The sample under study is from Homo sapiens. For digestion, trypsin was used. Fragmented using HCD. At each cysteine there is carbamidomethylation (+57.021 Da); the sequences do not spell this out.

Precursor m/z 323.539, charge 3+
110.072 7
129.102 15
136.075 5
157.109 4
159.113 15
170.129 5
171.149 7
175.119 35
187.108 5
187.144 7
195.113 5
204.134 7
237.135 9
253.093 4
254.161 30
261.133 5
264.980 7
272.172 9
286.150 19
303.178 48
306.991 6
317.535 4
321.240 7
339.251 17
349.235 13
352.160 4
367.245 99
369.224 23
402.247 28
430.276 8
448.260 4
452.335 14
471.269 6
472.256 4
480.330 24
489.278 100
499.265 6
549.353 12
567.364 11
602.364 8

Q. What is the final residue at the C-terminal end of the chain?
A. Arginine [R].

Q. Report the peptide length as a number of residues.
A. The peptide has 8 residues.

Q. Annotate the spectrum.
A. 175.119 y1 | 303.178 y2 | 402.247 y3 | 489.278 y4 | 602.364 y5 | 254.161 b2 | 367.245 b3 | 480.330 b4 | 567.364 b5 | 157.109 y1-H2O | 286.150 y2-NH3 | 471.269 y4-H2O | 472.256 y4-NH3 | 237.135 b2-NH3 | 349.235 b3-H2O | 549.353 b5-H2O | 339.251 a3 | 452.335 a4 | 317.535 p-H2O+++ | 159.113 internal-SV-CO | 187.108 internal-SV

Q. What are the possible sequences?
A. RPILSVQR
Chance of being right: 0.99

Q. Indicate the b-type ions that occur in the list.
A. b2, b3, b4 and b5.